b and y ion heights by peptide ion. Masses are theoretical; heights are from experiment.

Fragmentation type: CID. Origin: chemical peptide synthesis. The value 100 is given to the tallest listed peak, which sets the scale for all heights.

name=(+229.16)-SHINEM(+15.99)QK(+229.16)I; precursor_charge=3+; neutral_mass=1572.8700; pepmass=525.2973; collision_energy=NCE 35
284.176 | 2 b3++; 317.202 | 3 b1; 341.198 | 19 b4++; 382.731 | 8 y4++; 405.719 | 35 b5++; 447.252 | 10 y5++; 454.261 | 32 b2; 479.237 | 24 b6++;
489.360 | 29 y2; 504.273 | 100 y6++; 543.266 | 11 b7++; 560.815 | 6 y7++; 567.345 | 22 b3; 617.418 | 25 y3; 681.388 | 11 b4; 764.454 | 8 y4;
810.431 | 6 b5; 893.496 | 6 y5

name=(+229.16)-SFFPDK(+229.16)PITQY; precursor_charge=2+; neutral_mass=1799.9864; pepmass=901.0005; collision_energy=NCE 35
317.202 | 5 b1; 411.187 | 2 y3; 464.271 | 15 b2; 590.842 | 17 b6++; 611.339 | 38 b3; 621.324 | 6 y5; 639.368 | 4 b7++; 669.369 | 2 y9++;
695.910 | 28 b8++; 746.434 | 24 b9++; 810.464 | 52 b10++; 823.419 | 100 b5; 978.582 | 83 y6; 1093.609 | 2 y7; 1180.677 | 13 b6; 1190.662 | 42 y8;
1337.730 | 10 y9; 1390.813 | 3 b8; 1484.799 | 4 y10

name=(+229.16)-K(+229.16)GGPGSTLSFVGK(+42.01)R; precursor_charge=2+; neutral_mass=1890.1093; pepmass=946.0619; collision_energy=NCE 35
345.224 | 2 y2; 402.246 | 10 y3; 475.277 | 2 y8++; 501.314 | 9 y4; 522.316 | 9 b7++; 547.304 | 1 y10++; 578.858 | 11 b8++; 587.428 | 58 b1;
622.374 | 24 b9++; 644.450 | 25 b2; 648.383 | 10 y5; 695.908 | 28 b10++; 701.471 | 27 b3; 735.415 | 17 y6; 745.443 | 30 b11++; 773.953 | 12 b12++;
798.524 | 3 b4; 848.499 | 13 y7; 855.545 | 10 b5; 859.006 | 30 b13++; 949.547 | 3 y8; 1036.579 | 10 y9; 1043.625 | 13 b7; 1093.600 | 5 y10;
1156.709 | 23 b8; 1190.653 | 32 y11; 1243.741 | 14 b9; 1247.674 | 33 y12; 1304.696 | 100 y13; 1390.809 | 18 b10; 1489.878 | 20 b11; 1546.899 | 9 b12;
1717.005 | 25 b13

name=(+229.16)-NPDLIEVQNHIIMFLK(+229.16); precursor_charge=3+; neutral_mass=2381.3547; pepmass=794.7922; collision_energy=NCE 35
344.213 | 8 b1; 376.276 | 38 y1; 440.780 | 1 y5++; 441.266 | 2 b2; 489.360 | 29 y2; 497.322 | 3 y6++; 556.293 | 15 b3; 565.852 | 7 y7++;
622.873 | 7 y8++; 636.428 | 36 y3; 669.377 | 9 b4; 686.902 | 16 y9++; 695.370 | 74 b10++; 736.436 | 23 y10++; 751.912 | 76 b11++; 767.469 | 64 y4;
782.461 | 17 b5; 800.958 | 4 y11++; 808.454 | 24 b12++; 857.500 | 2 y12++; 873.974 | 15 b13++; 880.553 | 100 y5; 911.504 | 22 b6; 914.042 | 11 y13++;
947.508 | 23 b14++; 971.555 | 6 y14++; 993.637 | 25 y6; 1004.050 | 15 b15++; 1010.572 | 11 b7; 1020.082 | 11 y15++; 1130.696 | 4 y7; 1138.631 | 12 b8;
1244.739 | 10 y8; 1252.673 | 16 b9; 1372.797 | 1 y9; 1389.732 | 1 b10

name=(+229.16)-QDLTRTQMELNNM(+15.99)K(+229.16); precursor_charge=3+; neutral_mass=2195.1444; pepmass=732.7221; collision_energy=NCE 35
376.276 | 33 y1; 473.256 | 100 b2; 666.843 | 100 b9++; 687.387 | 67 b4; 723.385 | 67 b10++; 862.455 | 100 y12++; 919.969 | 33 y13++

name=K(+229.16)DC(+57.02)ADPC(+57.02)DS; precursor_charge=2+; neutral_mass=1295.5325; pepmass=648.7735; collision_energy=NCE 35
381.107 | 2 y3; 473.292 | 6 b2; 478.160 | 78 y4; 538.739 | 24 b7++; 593.187 | 15 y5; 596.252 | 61 b8++; 633.323 | 6 b3; 704.360 | 16 b4;
819.387 | 100 b5; 824.255 | 2 y7; 916.440 | 2 b6

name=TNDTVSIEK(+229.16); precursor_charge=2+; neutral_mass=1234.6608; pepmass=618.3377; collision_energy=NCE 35
331.125 | 10 b3; 376.276 | 48 y1; 432.173 | 10 b4; 505.318 | 90 y2; 510.792 | 57 y7++; 531.241 | 33 b5; 705.434 | 100 y4; 731.357 | 24 b7;
804.503 | 19 y5; 860.400 | 10 b8; 905.551 | 5 y6; 1020.577 | 10 y7

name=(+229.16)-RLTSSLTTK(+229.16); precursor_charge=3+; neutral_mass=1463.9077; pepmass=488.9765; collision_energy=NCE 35
188.642 | 1 y1++; 193.639 | 2 b1++; 239.165 | 2 y2++; 289.689 | 2 y3++; 300.705 | 3 b3++; 344.221 | 8 b4++; 346.231 | 2 y4++; 376.276 | 68 y1;
386.271 | 7 b1; 387.737 | 32 b5++; 389.747 | 4 y5++; 433.263 | 22 y6++; 444.279 | 41 b6++; 477.323 | 100 y2; 494.803 | 3 b7++; 499.355 | 2 b2;
540.329 | 4 y8++; 545.327 | 13 b8++; 578.371 | 51 y3; 600.403 | 8 b3; 687.435 | 2 b4; 691.455 | 8 y4; 774.467 | 5 b5; 778.487 | 4 y5;
865.519 | 1 y6; 887.551 | 6 b6; 988.599 | 2 b7

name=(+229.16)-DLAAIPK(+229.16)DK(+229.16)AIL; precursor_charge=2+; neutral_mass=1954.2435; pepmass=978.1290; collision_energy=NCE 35
345.197 | 21 b1; 458.281 | 10 b2; 529.318 | 24 b3; 573.387 | 3 y6++; 584.379 | 1 b7++; 600.355 | 60 b4; 621.913 | 19 y7++; 641.892 | 13 b8++;
673.481 | 39 y4; 678.455 | 7 y8++; 713.440 | 50 b5; 749.492 | 7 y10++; 788.508 | 6 y5; 806.034 | 50 y11++; 820.521 | 12 b9++; 856.040 | 28 b10++;
912.582 | 62 b11++; 1145.766 | 2 y6; 1167.750 | 2 b7; 1242.819 | 100 y7; 1282.777 | 30 b8; 1355.903 | 14 y8; 1426.940 | 10 y9; 1497.977 | 7 y10;
1611.061 | 4 y11